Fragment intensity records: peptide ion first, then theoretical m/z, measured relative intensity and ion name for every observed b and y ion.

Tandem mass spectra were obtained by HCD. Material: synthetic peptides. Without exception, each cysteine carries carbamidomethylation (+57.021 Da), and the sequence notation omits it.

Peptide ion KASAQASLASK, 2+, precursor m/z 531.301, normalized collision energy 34
147.113	510	y1+
200.139	255	b2+
234.145	451	y2+
305.182	314	y3+
418.266	59	y4+
505.298	196	y5+
557.304	59	b6+
576.335	294	y6+
644.336	98	b7+
704.394	294	y7+
757.420	216	b8+
775.431	216	y8+
828.457	274	b9+
862.463	999	y9+
915.489	216	b10+
933.500	882	y10+

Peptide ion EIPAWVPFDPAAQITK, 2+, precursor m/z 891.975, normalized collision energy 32
243.134	40	b2+
248.160	20	y2+
340.187	20	b3+
361.245	20	y3+
411.224	40	b4+
489.303	60	y4+
544.293	60	y10++
560.340	50	y5+
593.827	10	y11++
597.303	60	b5+
696.372	60	b6+
728.430	460	y7+
770.912	20	y14++
843.457	60	y8+
990.525	30	y9+
1087.578	999	y10+
1186.647	150	y11+
1372.726	40	y12+
1540.816	20	y14+

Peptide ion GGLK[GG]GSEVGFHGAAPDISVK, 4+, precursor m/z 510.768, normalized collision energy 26
115.050	80	b2+
147.113	70	y1+
223.652	10	y4++
228.134	60	b3+
235.640	40	b4++
246.181	30	y2+
307.666	20	b6++
329.692	230	y6++
333.213	120	y3+
365.211	10	y7++
372.188	30	b7++
433.235	50	y13+++
446.297	180	y4+
470.272	100	b4+
497.769	230	y10++
505.260	20	y15+++
527.294	70	b5+
561.324	110	y5+
571.304	70	y11++
592.296	10	b11++
598.964	50	b18+++
599.814	999	y12++
604.979	210	y17+++
614.326	100	b6+
620.807	20	b12++
642.674	190	y18+++
649.349	779	y13++
656.326	60	b13++
658.377	200	y6+
661.681	20	y19+++
691.844	170	b14++
713.870	250	y14++
729.414	60	y7+
743.368	340	b7+
757.386	90	y15++
785.897	250	y16++
797.884	60	b16++
800.451	60	y8+
857.473	210	y9+
994.532	30	y10+

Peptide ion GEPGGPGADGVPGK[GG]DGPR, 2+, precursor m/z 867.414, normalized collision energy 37
175.119	30	y1+
187.071	20	b2+
272.172	20	y2+
329.193	450	y3+
341.146	100	b4+
398.167	90	b5+
444.220	30	y4+
552.241	110	b7+
668.834	50	y13++
686.358	20	y5+
697.345	10	y14++
743.379	50	y6+
774.382	50	y16++
840.432	999	y7+
939.501	50	y8+
996.522	370	y9+
1111.549	200	y10+
1182.586	80	y11+
1239.608	70	y12+
1336.660	80	y13+
1393.682	30	y14+
1450.703	50	y15+

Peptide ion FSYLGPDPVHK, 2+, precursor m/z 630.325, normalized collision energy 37
147.113	110	y1+
235.108	250	b2+
284.172	649	y2+
346.690	80	y6++
375.201	60	y7++
383.240	50	y3+
398.171	90	b3+
431.743	20	y8++
480.293	999	y4+
595.320	70	y5+
692.373	260	y6+
749.394	859	y7+
862.478	300	y8+
1025.542	90	y9+
1112.573	60	y10+
1113.536	20	b10+

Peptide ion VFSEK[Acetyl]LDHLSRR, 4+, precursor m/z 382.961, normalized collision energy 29
175.119	150	y1+
223.470	10	y5+++
247.144	60	b2+
266.172	10	y4++
334.701	999	y5++
356.209	80	y8+++
392.215	240	y6++
399.223	50	y9+++
418.252	50	y3+
428.234	80	y10+++
448.757	470	y7++
477.256	10	y11+++
531.336	20	y4+
533.809	749	y8++
598.331	440	y9++
633.324	130	b5+
641.847	859	y10++
668.395	90	y5+

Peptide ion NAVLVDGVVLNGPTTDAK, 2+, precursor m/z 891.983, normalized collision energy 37
147.113	30	y1+
186.087	400	b2+
218.150	90	y2+
285.156	999	b3+
333.177	70	y3+
398.240	170	b4+
434.225	90	y4+
497.308	10	b5+
535.272	20	y5+
632.325	200	y6+
669.357	30	b7+
689.346	390	y7+
803.389	220	y8+
916.473	190	y9+
1015.542	140	y10+
1114.610	20	y11+
1171.632	80	y12+
1286.659	100	y13+
1385.727	40	y14+
1498.811	30	y15+

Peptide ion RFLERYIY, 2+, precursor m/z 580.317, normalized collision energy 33
182.081	672	y1+
295.165	155	y2+
304.177	69	b2+
351.706	999	b5++
417.261	224	b3+
433.238	465	b6++
489.780	706	b7++
546.303	534	b4+
614.330	344	y4+
743.372	155	y5+
856.456	413	y6+
1003.525	723	y7+

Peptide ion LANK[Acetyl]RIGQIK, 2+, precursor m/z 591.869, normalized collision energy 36
147.113	859	y1+
185.128	280	b2+
260.197	350	y2+
299.171	160	b3+
445.277	230	y4+
462.275	200	b8++
499.809	280	y8++
535.327	509	y9++
558.361	70	y5+
625.378	320	b5+
714.462	100	y6+
738.462	90	b6+
795.484	290	b7+
884.568	220	y7+
923.542	999	b8+
998.611	599	y8+
1036.626	200	b9+
1069.648	320	y9+

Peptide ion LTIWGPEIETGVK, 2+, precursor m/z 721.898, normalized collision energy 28
147.113	50	y1+
215.139	200	b2+
303.203	30	y3+
328.223	50	b3+
404.250	80	y4+
436.740	80	y8++
465.251	10	y9++
514.302	120	b4+
533.293	70	y5+
558.290	210	y10++
571.324	90	b5+
614.832	140	y11++
646.377	50	y6+
775.420	10	y7+
872.472	460	y8+
929.494	999	y9+
1115.573	609	y10+
1228.657	100	y11+
1329.705	20	y12+

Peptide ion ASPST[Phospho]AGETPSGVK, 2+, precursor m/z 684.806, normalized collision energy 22
147.113	20	y1+
159.076	10	b2+
343.161	10	b4+
487.287	40	y5+
588.335	50	y6+
595.212	40	b6+
605.771	999	y12++
649.287	40	y13++
717.378	20	y7+
774.399	160	y8+
781.276	20	b8+
845.436	40	y9+
882.324	10	b9+
1026.450	10	y10+
1113.482	10	y11+
1210.535	20	y12+
1222.499	10	b13+

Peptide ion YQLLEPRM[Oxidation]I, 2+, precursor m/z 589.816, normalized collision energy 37
279.137	12	y2+
292.129	999	b2+
405.213	171	b3+
435.238	24	y3+
532.291	682	y4+
661.334	219	y5+
774.418	353	y6+
887.502	329	y7+
1015.560	24	y8+

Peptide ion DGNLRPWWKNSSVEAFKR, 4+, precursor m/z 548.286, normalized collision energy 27
261.163	666	y4++
450.282	333	y3+
519.272	999	y9++
521.319	666	y4+
583.320	666	y10++
635.348	666	y15+++
650.362	999	y5+
673.362	666	y16+++

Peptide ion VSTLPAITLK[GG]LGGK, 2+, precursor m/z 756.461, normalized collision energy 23
187.108	10	b2+
204.134	20	y2+
261.156	50	y3+
288.155	100	b3+
374.240	30	y4+
401.239	180	b4+
556.345	280	y10++
569.329	20	b6+
612.887	70	y11++
616.378	20	y5+
654.898	20	b12++
663.411	70	y12++
682.413	30	b7+
706.927	40	y13++
729.462	30	y6+
830.509	110	y7+
943.594	50	y8+
1014.631	30	y9+
1111.683	999	y10+
1138.683	10	b10+
1224.767	20	y11+
1251.767	20	b11+
1325.815	20	y12+